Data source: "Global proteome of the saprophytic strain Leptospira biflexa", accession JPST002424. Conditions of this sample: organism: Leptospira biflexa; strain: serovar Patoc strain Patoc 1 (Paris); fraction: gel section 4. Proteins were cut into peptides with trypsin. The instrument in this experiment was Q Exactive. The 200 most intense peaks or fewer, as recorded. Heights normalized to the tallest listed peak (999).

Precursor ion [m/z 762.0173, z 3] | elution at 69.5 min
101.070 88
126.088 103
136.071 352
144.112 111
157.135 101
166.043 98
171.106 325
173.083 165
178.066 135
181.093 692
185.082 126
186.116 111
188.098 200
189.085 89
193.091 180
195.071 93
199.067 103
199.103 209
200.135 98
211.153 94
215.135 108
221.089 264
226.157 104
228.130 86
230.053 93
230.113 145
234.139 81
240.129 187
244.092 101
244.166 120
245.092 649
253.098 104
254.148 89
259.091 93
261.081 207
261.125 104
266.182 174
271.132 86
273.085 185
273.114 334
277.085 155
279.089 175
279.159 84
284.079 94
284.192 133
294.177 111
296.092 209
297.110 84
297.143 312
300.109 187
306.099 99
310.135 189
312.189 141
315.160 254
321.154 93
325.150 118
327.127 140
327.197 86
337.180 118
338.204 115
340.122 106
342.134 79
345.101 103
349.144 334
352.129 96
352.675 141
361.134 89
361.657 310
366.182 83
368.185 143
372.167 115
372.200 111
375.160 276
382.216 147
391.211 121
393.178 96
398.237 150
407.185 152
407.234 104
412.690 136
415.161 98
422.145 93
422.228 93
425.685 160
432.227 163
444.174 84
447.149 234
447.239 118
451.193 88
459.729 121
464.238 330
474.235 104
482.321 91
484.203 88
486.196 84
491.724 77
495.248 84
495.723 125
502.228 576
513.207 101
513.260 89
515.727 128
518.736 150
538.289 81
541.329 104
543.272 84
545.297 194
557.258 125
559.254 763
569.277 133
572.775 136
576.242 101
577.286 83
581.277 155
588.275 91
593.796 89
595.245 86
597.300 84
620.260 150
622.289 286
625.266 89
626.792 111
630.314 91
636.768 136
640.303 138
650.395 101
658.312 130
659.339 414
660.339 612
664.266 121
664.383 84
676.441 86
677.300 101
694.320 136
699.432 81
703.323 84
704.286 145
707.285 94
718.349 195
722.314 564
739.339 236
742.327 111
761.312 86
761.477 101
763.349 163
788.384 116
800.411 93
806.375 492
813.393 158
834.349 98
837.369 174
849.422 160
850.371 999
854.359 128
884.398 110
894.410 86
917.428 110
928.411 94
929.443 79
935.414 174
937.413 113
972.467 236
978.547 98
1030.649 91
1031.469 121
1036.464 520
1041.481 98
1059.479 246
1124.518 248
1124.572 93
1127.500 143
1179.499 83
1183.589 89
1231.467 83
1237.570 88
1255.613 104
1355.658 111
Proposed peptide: not identified